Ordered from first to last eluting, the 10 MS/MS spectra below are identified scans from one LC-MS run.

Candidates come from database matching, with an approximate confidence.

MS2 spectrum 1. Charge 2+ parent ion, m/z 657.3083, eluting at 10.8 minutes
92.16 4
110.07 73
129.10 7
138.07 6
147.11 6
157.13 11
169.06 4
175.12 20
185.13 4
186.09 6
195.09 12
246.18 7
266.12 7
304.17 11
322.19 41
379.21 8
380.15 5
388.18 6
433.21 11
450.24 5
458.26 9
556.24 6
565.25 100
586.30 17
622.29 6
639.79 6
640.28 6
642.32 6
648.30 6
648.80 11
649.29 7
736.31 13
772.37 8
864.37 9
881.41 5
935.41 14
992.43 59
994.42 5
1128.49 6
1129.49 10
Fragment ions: 175.12 y1, 304.17 y2, 433.21 y3, 736.31 y6, 864.37 y7, 935.41 y8, 992.43 y9, 1129.49 y10, 565.25 y10^2, 185.13 b2, 322.19 b3, 379.21 b4, 450.24 b5, 881.41 b9, 556.24 y10-H2O^2, 157.13 a2, 648.80 prec-NH3^2, 195.09 HG internal, 266.12 HGA internal, 388.18 AQTS internal, 110.07 immonium H
Match: ALHGAQTSDEER
Confidence in the match: high, 99%
Next best: none
Chemical formula: C52H84N18O22; Calculated mass: 1312.6008 Da; Matched intensity: 78%; Species: Mus musculus; Observed mass: 1312.602 Da

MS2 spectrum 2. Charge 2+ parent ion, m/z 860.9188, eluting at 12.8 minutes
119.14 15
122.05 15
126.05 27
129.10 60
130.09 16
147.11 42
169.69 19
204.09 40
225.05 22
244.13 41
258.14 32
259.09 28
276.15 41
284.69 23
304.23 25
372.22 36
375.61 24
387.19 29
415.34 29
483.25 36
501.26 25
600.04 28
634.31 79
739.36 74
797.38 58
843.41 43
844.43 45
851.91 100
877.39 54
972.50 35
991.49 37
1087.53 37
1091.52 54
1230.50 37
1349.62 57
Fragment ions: 147.11 y1, 276.15 y2, 634.31 y5, 877.39 y7, 1091.52 y9, 1349.62 y11, 739.36 y12^2, 244.13 b2, 372.22 b3, 501.26 b4, 844.43 b7, 972.50 b8, 1087.53 b9, 129.10 y1-H2O, 130.09 y1-NH3, 258.14 y2-H2O, 387.19 y3-H2O, 483.25 b4-H2O, 851.91 prec-H2O^2, 259.09 EE internal
Match: KDKEETIQDTQEEK
Confidence in the match: high, 99%
Next best: none
Chemical formula: C70H117N19O31; Calculated mass: 1719.8163 Da; Matched intensity: 68%; Species: Mus musculus; Observed mass: 1719.823 Da

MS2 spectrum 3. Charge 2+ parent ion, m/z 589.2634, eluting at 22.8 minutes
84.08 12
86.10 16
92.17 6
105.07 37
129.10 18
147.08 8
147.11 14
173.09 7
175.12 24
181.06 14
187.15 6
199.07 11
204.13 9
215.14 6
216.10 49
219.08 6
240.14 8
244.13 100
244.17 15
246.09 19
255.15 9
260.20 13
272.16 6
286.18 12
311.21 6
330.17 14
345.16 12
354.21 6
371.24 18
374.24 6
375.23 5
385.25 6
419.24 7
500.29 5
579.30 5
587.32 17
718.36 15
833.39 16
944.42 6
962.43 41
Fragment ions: 175.12 y1, 371.24 y3, 500.29 y4, 587.32 y5, 718.36 y6, 833.39 y7, 962.43 y8, 216.10 b2, 354.21 y3-NH3, 944.42 y8-H2O, 199.07 b2-NH3
Match: SQEDMSEPVR
Confidence in the match: high, 99%
Next best: none
Chemical formula: C46H76N14O20S; Calculated mass: 1176.5081 Da; Matched intensity: 34%; Species: Mus musculus; Observed mass: 1176.512 Da

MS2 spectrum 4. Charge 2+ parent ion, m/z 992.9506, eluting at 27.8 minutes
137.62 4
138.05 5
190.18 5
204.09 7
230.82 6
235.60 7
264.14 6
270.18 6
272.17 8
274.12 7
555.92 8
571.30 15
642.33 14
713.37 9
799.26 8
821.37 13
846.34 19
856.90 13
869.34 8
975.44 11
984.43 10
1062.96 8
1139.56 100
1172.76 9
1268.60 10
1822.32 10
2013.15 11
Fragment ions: 272.17 y2, 571.30 y6, 642.33 y7, 713.37 y8, 1139.56 y13, 1268.60 y14, 274.12 b2, 846.34 b9, 984.43 prec-NH3^2
Match: SWGSGGGQEPGGSQAAGGGQPR
Confidence in the match: fairly high, 90%
Next best: none
Chemical formula: C80H121N29O31; Calculated mass: 1983.8783 Da; Matched intensity: 57%; Species: Mus musculus; Observed mass: 1983.887 Da

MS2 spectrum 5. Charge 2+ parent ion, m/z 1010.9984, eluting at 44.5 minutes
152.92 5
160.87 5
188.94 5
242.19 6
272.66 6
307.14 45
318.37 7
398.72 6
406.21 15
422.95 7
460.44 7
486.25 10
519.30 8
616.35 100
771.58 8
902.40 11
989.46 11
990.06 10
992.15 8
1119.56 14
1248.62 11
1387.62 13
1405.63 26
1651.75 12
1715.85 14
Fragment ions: 307.14 y2, 406.21 y3, 519.30 y4, 616.35 y5, 1119.56 y10, 1248.62 y11, 242.19 b2, 486.25 b4, 902.40 b8, 1405.63 b13, 1387.62 b13-H2O
Match: LKEDSEAESTESVPLVC[Carbamidomethyl]K
Confidence in the match: fairly high, 90%
Next best: none
Chemical formula: C84H141N21O34S; Calculated mass: 2019.9671 Da; Matched intensity: 70%; Species: Mus musculus; Observed mass: 2019.982 Da

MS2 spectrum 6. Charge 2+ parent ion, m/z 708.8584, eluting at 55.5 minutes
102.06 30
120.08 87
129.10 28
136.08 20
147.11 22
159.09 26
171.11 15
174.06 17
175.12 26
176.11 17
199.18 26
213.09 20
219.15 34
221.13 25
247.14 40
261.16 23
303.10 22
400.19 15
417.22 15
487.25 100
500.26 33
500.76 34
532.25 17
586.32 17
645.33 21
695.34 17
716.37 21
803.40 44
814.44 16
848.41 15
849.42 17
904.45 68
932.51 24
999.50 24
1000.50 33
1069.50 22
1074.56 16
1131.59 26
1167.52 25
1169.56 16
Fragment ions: 175.12 y1, 417.22 y3, 532.25 y4, 645.33 y5, 716.37 y6, 803.40 y7, 904.45 y8, 1074.56 y10, 1131.59 y11, 400.19 b5, 1000.50 b11, 500.76 y9-NH3^2
Match: GDIGGLTSALDNQR
Confidence in the match: high, 99%
Next best: none
Chemical formula: C57H97N19O23; Calculated mass: 1415.7005 Da; Matched intensity: 30%; Species: Mus musculus; Observed mass: 1415.702 Da

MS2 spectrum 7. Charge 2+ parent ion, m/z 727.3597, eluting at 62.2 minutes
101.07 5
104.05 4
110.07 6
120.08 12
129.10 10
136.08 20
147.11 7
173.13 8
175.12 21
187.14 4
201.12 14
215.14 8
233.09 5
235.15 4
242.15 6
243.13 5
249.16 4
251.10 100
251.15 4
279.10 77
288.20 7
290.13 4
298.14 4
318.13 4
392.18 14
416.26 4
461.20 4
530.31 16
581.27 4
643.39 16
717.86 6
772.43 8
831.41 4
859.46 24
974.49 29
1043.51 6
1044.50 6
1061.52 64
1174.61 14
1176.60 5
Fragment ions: 175.12 y1, 288.20 y2, 416.26 y3, 530.31 y4, 643.39 y5, 772.43 y6, 859.46 y7, 974.49 y8, 1061.52 y9, 1174.61 y10, 279.10 b2, 392.18 b3, 1043.51 y9-H2O, 1044.50 y9-NH3, 461.20 b4-H2O, 251.10 a2, 173.13 LS-CO internal, 201.12 LS internal, 215.14 EL-CO internal, 242.15 QL internal, 243.13 EL internal, 101.07 immonium Q, 136.08 immonium Y
Match: DYLSDSELNQLR via the M+1 peak
Confidence in the match: fairly high, 90%
Next best: none
Chemical formula: C61H97N17O24; Calculated mass: 1451.6892 Da; Matched intensity: 84%; Observed mass: 1452.705 Da (M+1 peak)

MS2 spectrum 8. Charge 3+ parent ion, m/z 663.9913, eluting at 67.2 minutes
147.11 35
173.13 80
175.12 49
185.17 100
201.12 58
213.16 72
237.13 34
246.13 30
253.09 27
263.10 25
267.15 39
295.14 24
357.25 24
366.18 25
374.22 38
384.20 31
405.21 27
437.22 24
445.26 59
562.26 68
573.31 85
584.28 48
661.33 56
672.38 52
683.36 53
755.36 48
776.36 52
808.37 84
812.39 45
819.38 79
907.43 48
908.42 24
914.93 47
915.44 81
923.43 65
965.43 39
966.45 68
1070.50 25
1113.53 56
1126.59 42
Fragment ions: 175.12 y1, 374.22 y4, 445.26 y5, 573.31 y6, 672.38 y7, 253.09 b2, 366.18 b3, 437.22 b4, 584.28 b5, 683.36 b6, 812.39 b7, 808.37 b14^2
Match: HDIAFVEFDNEVQAGAAR via the M+1 peak
Confidence in the match: fairly high, 90%
Next best: none
Chemical formula: C87H129N25O29; Calculated mass: 1987.9388 Da; Matched intensity: 30%; Observed mass: 1988.952 Da (M+1 peak)

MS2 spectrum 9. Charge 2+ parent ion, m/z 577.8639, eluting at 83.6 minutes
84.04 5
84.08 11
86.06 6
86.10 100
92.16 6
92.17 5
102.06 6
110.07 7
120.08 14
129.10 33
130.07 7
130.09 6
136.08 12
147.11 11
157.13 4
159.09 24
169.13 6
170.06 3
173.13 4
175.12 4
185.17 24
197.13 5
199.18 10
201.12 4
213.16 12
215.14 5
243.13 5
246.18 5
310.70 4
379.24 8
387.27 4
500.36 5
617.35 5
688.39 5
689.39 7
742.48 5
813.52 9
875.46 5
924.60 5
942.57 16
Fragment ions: 175.12 y1, 387.27 y3, 500.36 y4, 742.48 y6, 813.52 y7, 942.57 y8, 213.16 b2, 185.17 a2, 215.14 LE-CO internal, 243.13 LE internal, 84.04 immonium E-H2O, 86.10 immonium L/I, 102.06 immonium E
Match: VLEAELLVLR
Confidence in the match: high, 99%
Next best: none
Chemical formula: C53H95N13O15; Calculated mass: 1153.7071 Da; Matched intensity: 48%; Species: Mus musculus; Observed mass: 1153.713 Da

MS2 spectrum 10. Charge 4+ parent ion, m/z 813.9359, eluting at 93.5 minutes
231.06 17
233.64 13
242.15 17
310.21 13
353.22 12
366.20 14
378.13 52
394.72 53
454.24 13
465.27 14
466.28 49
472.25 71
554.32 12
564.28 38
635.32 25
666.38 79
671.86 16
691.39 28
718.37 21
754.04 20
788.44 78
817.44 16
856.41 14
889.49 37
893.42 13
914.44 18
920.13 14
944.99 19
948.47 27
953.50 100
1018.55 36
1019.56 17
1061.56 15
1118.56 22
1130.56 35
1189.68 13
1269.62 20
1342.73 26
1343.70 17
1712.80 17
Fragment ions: 466.28 y4, 233.64 y4^2, 691.39 y6, 788.44 y7, 394.72 y7^2, 889.49 y8, 671.86 y12^2, 953.50 y18^2, 1343.70 y26^2, 242.15 b2, 454.24 b4, 666.38 b6, 944.99 y18-NH3^2, 310.21 PLV internal, 353.22 PIAA internal, 564.28 PPSGPQ internal
Match: LQDPLVPIAAPTMPPSGPQPNLETPPQPPPR
Confidence in the match: fairly high, 90%
Next best: none
Chemical formula: C147H234N38O43S; Calculated mass: 3251.7013 Da; Matched intensity: 51%; Species: Mus musculus; Observed mass: 3251.714 Da

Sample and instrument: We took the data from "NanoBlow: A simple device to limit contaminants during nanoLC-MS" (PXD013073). Source organism: Mus musculus. Sample details: material: brain tryptic digest; dose: 100 ng peptide injected. The enzyme used for digestion was trypsin. The instrument was Q Exactive, and the fragmentation method was HCD.